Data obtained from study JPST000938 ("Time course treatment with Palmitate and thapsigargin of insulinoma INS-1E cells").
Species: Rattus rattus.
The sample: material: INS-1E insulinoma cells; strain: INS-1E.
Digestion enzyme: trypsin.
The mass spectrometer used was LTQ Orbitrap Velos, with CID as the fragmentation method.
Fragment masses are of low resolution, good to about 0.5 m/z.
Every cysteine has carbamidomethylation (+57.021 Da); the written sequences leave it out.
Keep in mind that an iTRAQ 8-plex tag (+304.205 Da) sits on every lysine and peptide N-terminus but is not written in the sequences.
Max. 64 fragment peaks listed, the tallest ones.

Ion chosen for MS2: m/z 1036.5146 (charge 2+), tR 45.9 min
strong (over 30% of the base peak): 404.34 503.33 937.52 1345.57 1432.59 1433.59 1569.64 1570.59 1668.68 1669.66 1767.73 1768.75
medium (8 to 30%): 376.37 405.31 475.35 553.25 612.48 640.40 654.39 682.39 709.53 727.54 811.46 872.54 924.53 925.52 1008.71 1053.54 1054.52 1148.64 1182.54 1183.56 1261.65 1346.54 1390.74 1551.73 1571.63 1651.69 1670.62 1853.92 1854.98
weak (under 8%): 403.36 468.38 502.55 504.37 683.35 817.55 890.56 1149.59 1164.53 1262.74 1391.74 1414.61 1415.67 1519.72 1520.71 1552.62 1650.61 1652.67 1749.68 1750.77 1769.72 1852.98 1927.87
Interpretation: VVHSYEELEENYTR
Conf.: 99%
Elemental formula: C84[13C]7H138N23[15N]O31; Theoretical neutral mass: 2071.0165 Da; Precursor error: -0.9 ppm; Bond coverage: 11 of 13; Source protein: Pyruvate carboxylase, mitochondrial (Pc, P52873); Precursor neutral mass: 2071.015 Da
Peak labels: {"376.37": "a1", "404.34": "b1", "405.31": "b1 M+1", "475.35": "a2", "503.33": "b2", "504.37": "b2 M+1", "553.25": "y4", "612.48": "a3", "640.40": "b3", "682.39": "y5", "683.35": "y5 M+1", "709.53": "b4-H2O", "727.54": "b4", "811.46": "y6", "817.55": "b11²⁺", "872.54": "b5-H2O", "890.56": "b5", "924.53": "y7", "925.52": "y7 M+1", "1053.54": "y8", "1054.52": "y8 M+1", "1148.64": "b7", "1149.59": "b7 M+1", "1164.53": "y9-H2O", "1182.54": "y9", "1183.56": "y9 M+1", "1261.65": "b8", "1262.74": "b8 M+1", "1345.57": "y10", "1346.54": "y10 M+1", "1390.74": "b9", "1391.74": "b9 M+1", "1414.61": "y11-H2O", "1432.59": "y11", "1433.59": "y11 M+1", "1519.72": "b10", "1520.71": "b10 M+1", "1551.73": "y12-H2O", "1569.64": "y12", "1570.59": "y12 M+1", "1650.61": "y13-H2O", "1651.69": "y13-NH3", "1652.67": "y13-NH3 M+1", "1668.68": "y13", "1669.66": "y13 M+1"}